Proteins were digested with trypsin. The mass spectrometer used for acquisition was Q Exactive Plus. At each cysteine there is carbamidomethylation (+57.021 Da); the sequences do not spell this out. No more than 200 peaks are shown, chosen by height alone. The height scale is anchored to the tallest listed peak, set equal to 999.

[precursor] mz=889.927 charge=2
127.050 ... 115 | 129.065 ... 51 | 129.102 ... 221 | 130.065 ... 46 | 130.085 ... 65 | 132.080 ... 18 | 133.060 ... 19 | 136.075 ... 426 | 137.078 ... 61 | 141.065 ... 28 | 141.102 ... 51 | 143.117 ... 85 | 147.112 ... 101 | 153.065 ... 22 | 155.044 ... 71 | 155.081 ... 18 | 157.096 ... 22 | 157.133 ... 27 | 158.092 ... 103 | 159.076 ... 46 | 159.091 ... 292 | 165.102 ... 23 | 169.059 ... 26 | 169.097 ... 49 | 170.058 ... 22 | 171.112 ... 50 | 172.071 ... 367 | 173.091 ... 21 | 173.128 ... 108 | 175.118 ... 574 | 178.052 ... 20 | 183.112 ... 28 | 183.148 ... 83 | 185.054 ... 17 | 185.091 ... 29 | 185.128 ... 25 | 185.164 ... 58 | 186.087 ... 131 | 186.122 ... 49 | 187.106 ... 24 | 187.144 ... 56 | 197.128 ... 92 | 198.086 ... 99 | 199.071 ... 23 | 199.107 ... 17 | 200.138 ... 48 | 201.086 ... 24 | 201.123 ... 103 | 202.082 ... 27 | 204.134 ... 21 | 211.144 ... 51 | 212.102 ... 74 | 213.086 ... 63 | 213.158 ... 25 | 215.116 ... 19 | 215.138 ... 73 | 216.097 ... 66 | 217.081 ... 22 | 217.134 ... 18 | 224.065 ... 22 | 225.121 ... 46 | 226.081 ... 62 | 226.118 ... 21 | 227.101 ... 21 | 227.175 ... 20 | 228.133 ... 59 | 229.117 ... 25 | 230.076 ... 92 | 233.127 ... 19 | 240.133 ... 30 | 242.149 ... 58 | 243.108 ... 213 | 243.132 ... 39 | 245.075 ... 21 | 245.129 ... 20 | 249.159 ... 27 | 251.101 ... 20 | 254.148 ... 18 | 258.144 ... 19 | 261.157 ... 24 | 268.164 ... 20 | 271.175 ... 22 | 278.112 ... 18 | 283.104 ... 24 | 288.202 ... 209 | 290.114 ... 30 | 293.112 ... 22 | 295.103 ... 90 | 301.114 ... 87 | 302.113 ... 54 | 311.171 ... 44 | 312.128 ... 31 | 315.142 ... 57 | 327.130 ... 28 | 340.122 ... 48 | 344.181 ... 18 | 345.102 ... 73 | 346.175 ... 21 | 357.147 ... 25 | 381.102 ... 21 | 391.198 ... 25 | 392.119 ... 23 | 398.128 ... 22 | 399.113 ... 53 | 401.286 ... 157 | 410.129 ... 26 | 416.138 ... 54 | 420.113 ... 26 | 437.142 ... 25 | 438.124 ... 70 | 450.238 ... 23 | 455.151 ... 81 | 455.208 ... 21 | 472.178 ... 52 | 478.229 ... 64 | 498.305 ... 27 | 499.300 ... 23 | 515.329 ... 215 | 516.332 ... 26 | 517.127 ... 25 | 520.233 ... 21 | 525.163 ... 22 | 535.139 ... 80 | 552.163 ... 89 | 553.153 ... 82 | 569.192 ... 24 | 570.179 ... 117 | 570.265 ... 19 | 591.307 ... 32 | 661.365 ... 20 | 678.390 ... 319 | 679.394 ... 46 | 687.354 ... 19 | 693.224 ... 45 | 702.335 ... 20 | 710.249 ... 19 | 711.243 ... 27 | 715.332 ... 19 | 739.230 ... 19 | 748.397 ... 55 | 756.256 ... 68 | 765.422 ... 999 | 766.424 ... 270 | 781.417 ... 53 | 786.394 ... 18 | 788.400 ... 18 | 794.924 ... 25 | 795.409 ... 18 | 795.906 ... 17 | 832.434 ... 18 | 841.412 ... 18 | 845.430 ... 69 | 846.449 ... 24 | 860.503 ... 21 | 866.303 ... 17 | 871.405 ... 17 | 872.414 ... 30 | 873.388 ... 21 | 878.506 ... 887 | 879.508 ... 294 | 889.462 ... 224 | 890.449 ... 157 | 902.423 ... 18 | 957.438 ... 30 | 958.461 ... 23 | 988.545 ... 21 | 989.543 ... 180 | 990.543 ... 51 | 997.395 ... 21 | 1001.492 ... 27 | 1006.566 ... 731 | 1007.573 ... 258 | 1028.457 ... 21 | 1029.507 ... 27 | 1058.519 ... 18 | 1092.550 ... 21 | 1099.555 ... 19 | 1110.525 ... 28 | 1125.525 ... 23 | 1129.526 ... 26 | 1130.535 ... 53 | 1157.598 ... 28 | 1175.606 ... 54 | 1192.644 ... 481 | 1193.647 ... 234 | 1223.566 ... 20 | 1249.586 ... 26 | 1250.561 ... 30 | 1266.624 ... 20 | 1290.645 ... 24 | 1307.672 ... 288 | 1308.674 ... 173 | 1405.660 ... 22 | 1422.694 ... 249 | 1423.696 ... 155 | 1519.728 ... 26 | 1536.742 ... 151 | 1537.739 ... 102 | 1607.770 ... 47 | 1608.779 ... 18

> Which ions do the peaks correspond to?
ion	m/z
y1 +R	175.12
y2 +I	288.20
y3 +L	401.29
y4 +N	515.33
y5 +Y	678.39
y6 +S	765.42
y7 +L	878.51
y8 +Q	1006.57
y9 +W	1192.64
y10 +D	1307.67
y11 +D	1422.69
y12 +N	1536.74
y13 +A	1607.77
b2 +GN	172.07
b3 +A	243.11
b4 +N	357.15
b5 +D	472.18
y1-NH3	158.09
y2-NH3	271.18
y4-NH3	498.31
y5-NH3	661.37
y6-NH3	748.40
y7-H2O	860.50
y8-H2O	988.55
y8-NH3	989.54
y9-NH3	1175.61
y10-NH3	1290.65
y11-NH3	1405.66
b2-NH3	155.04
b3-NH3	226.08
b4-NH3	340.12
b5-NH3	455.15
b6-H2O	569.19
b6-NH3	570.18
b7-NH3	756.26
b9-NH3	997.40
a3	215.12
internal-LS-CO	173.13
internal-LS-H2O	183.11
internal-NA	186.09
internal-NL-CO	200.14
internal-LS	201.12
internal-ND-CO	202.08
internal-LI	227.18
internal-NL	228.13
internal-ND	230.08
internal-QL	242.15
internal-SY	251.10
internal-YN	278.11
internal-AND	301.11
internal-DW	302.11
internal-WQ	315.14
internal-NDD	345.10
internal-YNL	391.20
internal-ANDD	416.14
internal-LSYN	478.23
Y immonium	136.08
W immonium	159.09
Y immonium M+1	137.08
y4 M+1	516.33
y5 M+1	679.39
y6 M+1	766.42
y7 M+1	879.51
y8-NH3 M+1	990.54
y8 M+1	1007.57
y9 M+1	1193.65
y10 M+1	1308.67
y11 M+1	1423.70
y12 M+1	1537.74
y13 M+1	1608.78

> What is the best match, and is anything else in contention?
GNANDDWQLSYNLIR
ID confidence: secure